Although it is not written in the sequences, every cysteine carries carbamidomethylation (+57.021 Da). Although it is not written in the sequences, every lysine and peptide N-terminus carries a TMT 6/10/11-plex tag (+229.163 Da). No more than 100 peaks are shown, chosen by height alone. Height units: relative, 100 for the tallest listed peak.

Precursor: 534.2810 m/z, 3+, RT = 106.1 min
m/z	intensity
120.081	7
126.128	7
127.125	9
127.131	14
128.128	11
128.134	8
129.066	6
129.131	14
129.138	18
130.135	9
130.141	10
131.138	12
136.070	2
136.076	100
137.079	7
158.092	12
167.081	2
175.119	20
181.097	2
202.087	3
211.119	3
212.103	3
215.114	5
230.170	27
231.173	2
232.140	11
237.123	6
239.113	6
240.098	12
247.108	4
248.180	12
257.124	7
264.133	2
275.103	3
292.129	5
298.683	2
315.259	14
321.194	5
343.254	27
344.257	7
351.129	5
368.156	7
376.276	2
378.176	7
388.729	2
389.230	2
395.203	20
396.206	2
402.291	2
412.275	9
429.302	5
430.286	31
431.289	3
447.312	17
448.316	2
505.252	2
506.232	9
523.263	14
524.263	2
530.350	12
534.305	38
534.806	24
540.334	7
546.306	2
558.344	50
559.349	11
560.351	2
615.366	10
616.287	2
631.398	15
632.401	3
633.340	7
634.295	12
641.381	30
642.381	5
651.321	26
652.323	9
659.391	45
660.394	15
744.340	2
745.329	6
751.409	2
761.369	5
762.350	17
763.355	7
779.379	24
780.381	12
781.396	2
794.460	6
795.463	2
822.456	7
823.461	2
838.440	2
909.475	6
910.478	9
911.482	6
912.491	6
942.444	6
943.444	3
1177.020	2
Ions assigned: tag reporter 126.128, tag reporter 127.125, tag reporter 127.131, tag reporter 128.128, tag reporter 128.134, tag reporter 129.131, tag reporter 129.138, tag reporter 130.135, tag reporter 130.141, tag reporter 131.138, immonium Y 136.076, immonium Y 13C 137.079, y1-NH3 158.092, y1 175.119, y2-NH3 215.114, tag ion 230.170, tag ion 13C 231.173, y2 232.140, internal QQ 257.124, internal YQ-CO 264.133, internal YQ 292.129, a1 315.259, b1 343.254, b1 13C 344.257, y3-NH3 378.176, y3 395.203, y3 13C 396.206, a2 402.291, b2-H2O 412.275, b2 430.286, b2 13C 431.289, y4-H2O 505.252, y4-NH3 506.232, y4 523.263, y4 13C 524.263, a3 530.350, b3-H2O 540.334, b3 558.344, b3 13C 559.349, b3 13C2 560.351, a4 631.398, a4 13C 632.401, y5-NH3 634.295, b4-H2O 641.381, b4-H2O 13C 642.381, y5 651.321, y5 13C 652.323, b4 659.391, b4 13C 660.394, y6-NH3 762.350, y6-NH3 13C 763.355, y6 779.379, y6 13C 780.381, a5 794.460, a5 13C 795.463, b5 822.456, b5 13C 823.461, y7 942.444, y7 13C 943.444
Ranking:
#1 ISQTYQQQYGR: secure, 99%
PTMs: only the fixed ones
Elemental formula: C67[13C]4H110N19[15N]O22
Calculated monoisotopic mass: 1599.8208 Da
Bonds covered: 10 of 10
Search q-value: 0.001
Protein's organism: Homo sapiens
Measured neutral mass: 1599.821 Da

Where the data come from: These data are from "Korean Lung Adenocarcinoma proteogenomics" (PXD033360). Sample species: Homo sapiens. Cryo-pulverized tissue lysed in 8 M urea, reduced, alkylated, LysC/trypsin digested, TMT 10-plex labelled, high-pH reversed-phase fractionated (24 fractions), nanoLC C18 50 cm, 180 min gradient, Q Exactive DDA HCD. Sample details: material: lung tissue; clinical group: never-smoker lung adenocarcinoma without EGFR or ALK alteration; extract: tryptic peptides, high-pH reversed-phase fraction, global proteome; fraction: 20. Digested with trypsin. These are HCD spectra acquired on Q Exactive.